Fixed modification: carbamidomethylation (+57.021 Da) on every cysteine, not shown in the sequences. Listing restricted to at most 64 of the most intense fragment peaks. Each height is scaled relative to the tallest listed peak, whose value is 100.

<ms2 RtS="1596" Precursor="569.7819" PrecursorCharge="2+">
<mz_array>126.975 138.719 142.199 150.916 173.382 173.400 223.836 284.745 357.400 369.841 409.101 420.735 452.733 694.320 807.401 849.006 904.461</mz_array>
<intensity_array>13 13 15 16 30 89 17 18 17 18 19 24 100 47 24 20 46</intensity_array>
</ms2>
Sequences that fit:
  FSPIM[Oxidation]DAVSR, probability 90%
PTMs: oxidation on M5
Elemental formula: C49H79N13O16S
Mass error: +0.4 ppm
Intensity explained: 46%
From protein: Phosphoribosylformylglycinamidine synthase subunit PurQ (purQ, A0A0D8FYA0)
Position in protein: 63-72
Protein's organism: Ferrimicrobium acidiphilum
Residues whose order the peaks leave open: F1-S2, M5-R10
Identified fragments:
* 420.735 = y8-CH4SO++
* 452.733 = y8++
* 694.320 = y6+
* 807.401 = y7+
* 904.461 = y8+

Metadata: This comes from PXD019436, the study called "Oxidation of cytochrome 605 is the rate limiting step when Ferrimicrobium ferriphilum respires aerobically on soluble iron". Sample organism: Ferrimicrobium acidiphilum DSM 19497. Experimental condition: run type: fraction series; strain: DSM 19497; material: cells; fraction: basic reverse phase fraction 12. Digestion enzyme: trypsin. The fragmentation method was HCD, and the measurements were made on Orbitrap Fusion.